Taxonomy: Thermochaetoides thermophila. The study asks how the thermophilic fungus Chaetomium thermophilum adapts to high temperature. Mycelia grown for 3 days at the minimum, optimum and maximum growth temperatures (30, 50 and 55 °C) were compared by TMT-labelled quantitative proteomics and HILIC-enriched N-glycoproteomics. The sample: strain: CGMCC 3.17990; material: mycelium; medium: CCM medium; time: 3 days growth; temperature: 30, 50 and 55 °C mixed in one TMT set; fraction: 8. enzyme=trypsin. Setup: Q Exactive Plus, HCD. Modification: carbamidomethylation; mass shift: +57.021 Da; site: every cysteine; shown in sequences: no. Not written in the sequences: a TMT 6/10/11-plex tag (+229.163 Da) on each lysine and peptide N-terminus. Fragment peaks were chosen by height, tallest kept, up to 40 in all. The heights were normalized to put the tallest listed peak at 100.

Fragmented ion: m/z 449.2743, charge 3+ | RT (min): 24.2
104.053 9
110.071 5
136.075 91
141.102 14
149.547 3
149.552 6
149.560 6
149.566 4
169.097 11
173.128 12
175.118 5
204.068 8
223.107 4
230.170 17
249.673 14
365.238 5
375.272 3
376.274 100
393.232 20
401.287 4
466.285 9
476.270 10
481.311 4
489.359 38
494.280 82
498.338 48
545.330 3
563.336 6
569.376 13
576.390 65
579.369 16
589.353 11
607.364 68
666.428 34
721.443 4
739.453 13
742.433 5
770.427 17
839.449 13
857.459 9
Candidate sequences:
- YTIYSIK | 99%
Molecular formula: C59[13C]8H106N10[15N]2O16
Precursor error: -3.6 ppm
Intensity explained: 73%
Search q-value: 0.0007
Source protein: leucine--tRNA ligase (CTHT_0015400, G0S1Z5)
Position in protein: 268-274
Order not shown by the fragments: none
Fragment assignments: 376.274 -> y1; 489.359 -> y2; 576.390 -> y3; 739.453 -> y4; 393.232 -> b1; 494.280 -> b2; 607.364 -> b3; 770.427 -> b4; 857.459 -> b5; 721.443 -> y4-H2O; 476.270 -> b2-H2O; 589.353 -> b3-H2O; 839.449 -> b5-H2O; 365.238 -> a1; 466.285 -> a2; 579.369 -> a3; 742.433 -> a4; 136.075 -> imm Y; 230.170 -> tag ion